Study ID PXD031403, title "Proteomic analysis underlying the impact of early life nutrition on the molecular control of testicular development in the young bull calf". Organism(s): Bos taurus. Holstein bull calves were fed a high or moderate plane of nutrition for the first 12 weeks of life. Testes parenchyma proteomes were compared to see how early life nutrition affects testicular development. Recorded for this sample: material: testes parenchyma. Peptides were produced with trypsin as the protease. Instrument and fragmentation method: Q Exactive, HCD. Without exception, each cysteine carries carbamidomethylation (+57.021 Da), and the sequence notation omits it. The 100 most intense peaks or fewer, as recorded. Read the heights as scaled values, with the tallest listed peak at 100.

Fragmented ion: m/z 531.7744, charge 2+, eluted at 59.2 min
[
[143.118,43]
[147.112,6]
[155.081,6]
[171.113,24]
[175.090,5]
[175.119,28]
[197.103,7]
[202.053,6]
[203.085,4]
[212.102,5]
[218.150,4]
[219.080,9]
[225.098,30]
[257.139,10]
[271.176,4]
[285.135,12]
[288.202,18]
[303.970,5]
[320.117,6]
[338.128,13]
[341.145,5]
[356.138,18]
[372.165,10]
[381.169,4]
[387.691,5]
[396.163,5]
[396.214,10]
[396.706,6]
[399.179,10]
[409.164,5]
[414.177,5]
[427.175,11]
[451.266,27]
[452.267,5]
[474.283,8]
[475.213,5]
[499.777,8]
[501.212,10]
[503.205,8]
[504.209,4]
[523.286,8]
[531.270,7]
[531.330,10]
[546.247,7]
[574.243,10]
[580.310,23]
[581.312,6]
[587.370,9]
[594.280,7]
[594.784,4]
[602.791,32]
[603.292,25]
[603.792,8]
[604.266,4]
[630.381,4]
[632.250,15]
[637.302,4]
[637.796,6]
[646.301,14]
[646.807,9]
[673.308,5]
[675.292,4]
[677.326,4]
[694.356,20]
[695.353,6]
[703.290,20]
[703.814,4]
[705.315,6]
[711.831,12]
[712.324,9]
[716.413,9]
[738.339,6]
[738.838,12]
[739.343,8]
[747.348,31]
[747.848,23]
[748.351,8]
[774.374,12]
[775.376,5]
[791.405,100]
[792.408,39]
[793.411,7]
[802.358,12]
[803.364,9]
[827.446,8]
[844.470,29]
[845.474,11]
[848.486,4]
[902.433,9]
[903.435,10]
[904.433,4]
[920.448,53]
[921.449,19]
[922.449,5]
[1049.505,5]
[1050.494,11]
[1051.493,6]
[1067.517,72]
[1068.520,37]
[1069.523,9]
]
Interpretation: AM(ox)QELWLR, 90%
Theoretical neutral mass: 1061.5328 Da
Mass error: +1.4 ppm
Share of listed intensity explained: 11%
Bonds covered: 6 of 7
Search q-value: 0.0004
Order taken from the database: A1-M2
Peaks accounted for: 155.081 is b2-CH4SO+; 175.119 is y1+; 219.080 is b2+; 271.176 is y2-NH3+; 288.202 is y2+; 474.283 is y3+; 499.777 is parent-CH4SO++; 587.370 is y4+; 716.413 is y5+; 827.446 is y6-NH3+; 844.470 is y6+; 845.474 is y6+ isotope
Probably co-isolated: VAMSHFEPNEYIR/3 at m/z 531.59, with 171.113 is b2+; 451.266 is y3+; 580.310 is y4+; 694.356 is y5+; 791.405 is y6+; 802.358 is b7+; 920.448 is y7+; 1067.517 is y8+